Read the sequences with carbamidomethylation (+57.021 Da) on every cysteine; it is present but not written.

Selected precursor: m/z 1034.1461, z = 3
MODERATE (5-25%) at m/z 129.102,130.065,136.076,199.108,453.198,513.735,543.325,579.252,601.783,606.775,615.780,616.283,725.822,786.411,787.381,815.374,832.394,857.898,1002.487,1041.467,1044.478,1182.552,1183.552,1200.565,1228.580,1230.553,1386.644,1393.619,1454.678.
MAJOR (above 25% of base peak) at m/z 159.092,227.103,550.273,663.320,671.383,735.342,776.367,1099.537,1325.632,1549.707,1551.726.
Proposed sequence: GVPGSEHAPPPSSWYPEPEPSEDQPSALR (0.90)
Elemental formula: C137H198N36O47
Calculated monoisotopic mass: 3099.4210 Da
Share of listed intensity explained: 88%
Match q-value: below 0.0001
Species: Mus musculus
Precursor neutral mass: 3099.416 Da
Explained peaks:
ion	m/z
y14	1551.726
y10	1099.537
y12	1325.632
y10++	550.273
internal PE	227.103
y12++	663.320
immonium W	159.092
b8	735.342
y6	671.383
y14++	776.367
b15	1549.707
internal PGSEHA	579.252
y5	543.325
internal PE-CO	199.108
immonium Y	136.076
b14	1386.644
y21++	1183.552
y15++	857.898
b13	1200.565
internal PEPE	453.198
b13-H2O	1182.552
y7	786.411
y13	1454.678
a2	129.102
y9	1002.487
y11	1228.580
b9	832.394

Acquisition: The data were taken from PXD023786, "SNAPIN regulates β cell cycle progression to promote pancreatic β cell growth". organism=Mus musculus. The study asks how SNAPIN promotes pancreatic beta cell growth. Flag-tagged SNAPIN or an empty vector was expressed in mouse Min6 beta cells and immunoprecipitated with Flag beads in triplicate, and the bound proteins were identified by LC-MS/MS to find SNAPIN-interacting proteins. Recorded for this sample: strain: Min6; material: pancreatic beta cell line cells; treatment: anti-Flag pull-down; extract: Flag immunoprecipitation eluate. Proteins were digested with trypsin. Instrument used: Orbitrap Fusion Lumos. Fragmentation used: HCD.